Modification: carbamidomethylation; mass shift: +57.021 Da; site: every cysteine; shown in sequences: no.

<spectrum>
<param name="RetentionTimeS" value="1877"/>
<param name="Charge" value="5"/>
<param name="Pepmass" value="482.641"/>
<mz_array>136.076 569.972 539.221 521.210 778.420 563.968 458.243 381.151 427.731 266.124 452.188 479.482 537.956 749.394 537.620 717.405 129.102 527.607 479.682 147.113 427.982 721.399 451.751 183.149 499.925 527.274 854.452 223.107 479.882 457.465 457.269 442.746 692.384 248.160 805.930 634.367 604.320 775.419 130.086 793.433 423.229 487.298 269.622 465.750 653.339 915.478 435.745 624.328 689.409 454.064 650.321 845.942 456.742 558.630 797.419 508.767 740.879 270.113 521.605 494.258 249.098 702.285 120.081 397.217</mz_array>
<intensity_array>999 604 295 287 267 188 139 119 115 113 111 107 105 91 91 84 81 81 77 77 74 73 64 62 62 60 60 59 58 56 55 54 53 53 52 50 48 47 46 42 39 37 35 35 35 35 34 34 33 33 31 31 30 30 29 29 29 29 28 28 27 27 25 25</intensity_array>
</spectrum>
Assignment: HQDASYPLTRSHTHGSFSRPK
Conf.: 99%
Modifications: none | Formula: C104H157N35O32 | Monoisotopic mass: 2408.1734 Da | Matched intensity: 70% | Measured neutral mass: 2408.169 Da | Order not fixed by the main ion series: H1-Q2, T9-H12, S18-P20
Marked peaks: y1 (147.113) | y4 (487.298) | y5 (634.367) | y6 (721.399) | y7 (778.420) | y8 (915.478) | y8²⁺ (458.243) | y9²⁺ (508.767) | y13²⁺ (749.394) | y13³⁺ (499.925) | y14²⁺ (805.930) | y14³⁺ (537.620) | y15²⁺ (854.452) | y15³⁺ (569.972) | y16³⁺ (624.328) | y17³⁺ (653.339) | b2 (266.124) | b3 (381.151) | b4 (452.188) | b5 (539.221) | b5²⁺ (270.113) | b6 (702.285) | y1-H2O (129.102) | y1-NH3 (130.086) | y13-NH3²⁺ (740.879) | y14-NH3²⁺ (797.419) | y15-NH3²⁺ (845.942) | b2-NH3 (249.098) | b5-H2O (521.210) | int(PLTRSH) (692.384) | imm. F (120.081) | imm. Y (136.076) | y14³⁺+i (537.956)

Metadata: The sample material stems from Trichoplusia ni. Conditions of this sample: strain: High Five cells; material: purified recombinant human UBR4/KCMF1/CALM1 complex with copurified insect proteins; extract: HisTrap affinity and size-exclusion purification. Digestion enzyme: trypsin. MS2 spectra: HCD, acquired on Orbitrap Exploris 480.